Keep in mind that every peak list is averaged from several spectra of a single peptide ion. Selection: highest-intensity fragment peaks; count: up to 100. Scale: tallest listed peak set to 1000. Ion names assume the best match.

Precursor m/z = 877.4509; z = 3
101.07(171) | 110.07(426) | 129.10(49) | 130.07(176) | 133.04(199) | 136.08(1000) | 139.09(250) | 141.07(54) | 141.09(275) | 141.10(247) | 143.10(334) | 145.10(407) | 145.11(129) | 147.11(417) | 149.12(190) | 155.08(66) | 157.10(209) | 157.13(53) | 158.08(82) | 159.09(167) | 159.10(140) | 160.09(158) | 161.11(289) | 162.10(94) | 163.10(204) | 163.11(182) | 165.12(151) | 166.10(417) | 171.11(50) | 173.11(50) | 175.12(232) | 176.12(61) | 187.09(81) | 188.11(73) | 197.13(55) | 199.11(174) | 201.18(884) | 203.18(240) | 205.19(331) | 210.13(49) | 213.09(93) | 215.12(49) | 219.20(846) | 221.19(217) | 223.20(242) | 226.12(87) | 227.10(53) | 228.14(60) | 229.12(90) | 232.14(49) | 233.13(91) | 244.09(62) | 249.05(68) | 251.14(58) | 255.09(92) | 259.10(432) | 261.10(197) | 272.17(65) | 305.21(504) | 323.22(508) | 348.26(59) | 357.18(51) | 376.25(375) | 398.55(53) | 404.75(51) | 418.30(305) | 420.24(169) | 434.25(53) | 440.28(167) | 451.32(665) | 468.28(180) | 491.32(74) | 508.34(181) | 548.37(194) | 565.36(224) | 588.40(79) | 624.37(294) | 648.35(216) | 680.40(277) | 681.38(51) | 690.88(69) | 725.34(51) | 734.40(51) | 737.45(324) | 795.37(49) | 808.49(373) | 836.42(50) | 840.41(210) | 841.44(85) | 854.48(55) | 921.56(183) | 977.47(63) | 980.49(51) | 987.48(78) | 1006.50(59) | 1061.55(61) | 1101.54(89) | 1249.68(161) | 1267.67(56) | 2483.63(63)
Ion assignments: 451.32 -> y1 | 508.34 -> y2 | 565.36 -> y3 | 680.40 -> y4 | 840.41 -> y5 | 987.48 -> y6 | 1101.54 -> y7 | 468.28 -> b1 | 624.37 -> b3 | 737.45 -> b4 | 808.49 -> b5 | 921.56 -> b6 | 1267.67 -> b10 | 491.32 -> y2-17 | 1249.68 -> b10-18 | 440.28 -> a1 | 357.18 -> int ALGD | 133.04 -> imm C(cam) | 136.08 -> imm Y | 305.21 -> cleaved tag
Peptide call: [+304.2054]-YGVIALGDSSYVNFC[+57.0215]N[+0.9840]GGK[+304.2054]
Match probability: 0.99
Modifications: an iTRAQ 8-plex tag on the N-terminus, carbamidomethylation on C15, deamidation on N16 and an iTRAQ 8-plex tag on K19
Calculated monoisotopic mass: 2629.3308 Da
Taxon: Escherichia coli

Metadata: The analysed material came from Escherichia coli. Method used for fragmentation: HCD.